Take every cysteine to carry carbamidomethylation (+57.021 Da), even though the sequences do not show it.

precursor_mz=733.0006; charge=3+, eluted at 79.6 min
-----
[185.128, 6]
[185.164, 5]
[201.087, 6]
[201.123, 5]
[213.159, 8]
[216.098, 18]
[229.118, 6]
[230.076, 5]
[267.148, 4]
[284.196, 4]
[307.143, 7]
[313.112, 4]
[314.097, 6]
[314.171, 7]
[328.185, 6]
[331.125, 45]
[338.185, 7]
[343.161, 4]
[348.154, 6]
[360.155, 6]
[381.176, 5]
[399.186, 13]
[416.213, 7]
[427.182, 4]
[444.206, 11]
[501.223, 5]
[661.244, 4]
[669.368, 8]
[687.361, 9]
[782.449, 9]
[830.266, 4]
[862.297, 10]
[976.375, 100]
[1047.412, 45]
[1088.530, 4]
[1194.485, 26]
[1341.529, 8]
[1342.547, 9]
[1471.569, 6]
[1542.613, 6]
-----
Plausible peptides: {"TNDIVLAEFFAPW[Dioxidation]CGHCK": 0.90}
PTMs: dioxidation on W13
Molecular formula: C98H141N25O29S2
Calculated monoisotopic mass: 2195.9768 Da
Precursor mass error: +1.4 ppm
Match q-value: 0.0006
Taxon: Sordaria macrospora
Precursor neutral mass: 2195.980 Da
Stretches of unproven order: T1-N2, V5-F9, P12-C14, G15-H16, C17-K18
What each peak is: [(185.128, "internal-LA"), (185.164, "internal-IV-CO"), (201.087, "internal-AE"), (201.123, "internal-DI-CO"), (213.159, "internal-IV"), (216.098, "b2"), (229.118, "internal-DI"), (230.076, "internal-ND"), (284.196, "internal-VLA"), (307.143, "y2"), (313.112, "b3-H2O"), (314.097, "b3-NH3"), (314.171, "internal-LAE"), (328.185, "internal-DIV"), (331.125, "b3"), (343.161, "internal-NDI"), (348.154, "internal-AEF"), (416.213, "a4"), (427.182, "b4-NH3"), (444.206, "b4"), (501.223, "y4"), (830.266, "internal-PW[Dioxidation]CGHC"), (862.297, "y6-NH3"), (976.375, "y7"), (1047.412, "y8"), (1194.485, "y9")]

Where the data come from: Taxon: Sordaria macrospora. Experimental condition: strain: R19027 (wild type); genotype: wild type; genome: PRJNA391581; material: mycelium; time: 7 days; medium: BMM liquid medium; method: trypsin digestion, pH 8. The proteins had been digested by trypsin.